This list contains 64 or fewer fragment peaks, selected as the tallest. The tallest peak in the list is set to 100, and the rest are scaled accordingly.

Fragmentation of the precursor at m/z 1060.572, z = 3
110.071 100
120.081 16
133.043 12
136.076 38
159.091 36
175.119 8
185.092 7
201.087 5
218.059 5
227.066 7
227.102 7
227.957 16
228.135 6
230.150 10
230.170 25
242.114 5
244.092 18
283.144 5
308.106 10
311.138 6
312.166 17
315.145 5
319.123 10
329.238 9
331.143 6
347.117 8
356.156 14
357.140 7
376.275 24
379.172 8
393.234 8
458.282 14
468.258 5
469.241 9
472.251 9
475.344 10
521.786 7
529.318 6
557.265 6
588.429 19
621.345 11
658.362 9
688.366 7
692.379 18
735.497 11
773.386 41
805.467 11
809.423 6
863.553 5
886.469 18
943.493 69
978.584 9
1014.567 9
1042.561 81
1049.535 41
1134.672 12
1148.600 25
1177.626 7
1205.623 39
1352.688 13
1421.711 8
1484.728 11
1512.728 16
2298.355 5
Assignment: (+229.16)-YVEAIEDVPSGNIC(+57.02)GLVGVDQFLVK(+229.16)
ID confidence: 99%
Mods: a TMT 6/10/11-plex tag on the N-terminus, carbamidomethylation on C14 and a TMT 6/10/11-plex tag on K25; Elemental formula: C138[13C]8H233N31[15N]2O43S; Bonds covered: 13 of 24; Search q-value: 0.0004; Protein match: Eukaryotic translation elongation factor 2 (eEF2, P13060); Residues: 443-467; Taxon: Drosophila melanogaster; Observed mass: 3178.694 Da; Order taken from the database: V2-E3, E6-D7, P9-V17, G18-V19
Fragment ions:
110.071 100 unassigned
120.081 16 imm. F
133.043 12 imm. C(cam)
136.076 38 imm. Y
159.091 36 unassigned
175.119 8 unassigned
185.092 7 unassigned
201.087 5 unassigned
218.059 5 unassigned
227.066 7 unassigned
227.102 7 unassigned
227.957 16 unassigned
228.135 6 unassigned
230.150 10 unassigned
230.170 25 tag ion
242.114 5 PSG internal
244.092 18 unassigned
283.144 5 unassigned
308.106 10 unassigned
311.138 6 unassigned
312.166 17 unassigned
315.145 5 unassigned
319.123 10 unassigned
329.238 9 unassigned
331.143 6 IC(+57.02)G internal
347.117 8 unassigned
356.156 14 PSGN internal
357.140 7 unassigned
376.275 24 y1
379.172 8 unassigned
393.234 8 b1
458.282 14 unassigned
468.258 5 unassigned
469.241 9 PSGNI internal
472.251 9 unassigned
475.344 10 y2
521.786 7 unassigned
529.318 6 unassigned
557.265 6 unassigned
588.429 19 y3
621.345 11 b3
658.362 9 unassigned
688.366 7 unassigned
692.379 18 b4
735.497 11 y4
773.386 41 unassigned
805.467 11 b5
809.423 6 unassigned
863.553 5 y5
886.469 18 unassigned
943.493 69 unassigned
978.584 9 y6
1014.567 9 unassigned
1042.561 81 unassigned
1049.535 41 b7
1134.672 12 y8
1148.600 25 b8
1177.626 7 unassigned
1205.623 39 unassigned
1352.688 13 unassigned
1421.711 8 unassigned
1484.728 11 unassigned
1512.728 16 unassigned
2298.355 5 unassigned

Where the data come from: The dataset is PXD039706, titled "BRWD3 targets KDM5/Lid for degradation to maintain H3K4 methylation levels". The sample was sourced from Drosophila melanogaster. Experimental condition: material: embryos; time: 18-24 h after egg laying; extract: anti-HA immunoprecipitation; mixed conditions: BRWD3-HA IP and Oregon-R control IP, 3 replicates each. Digestion was done with trypsin. Setup: Orbitrap Fusion, HCD.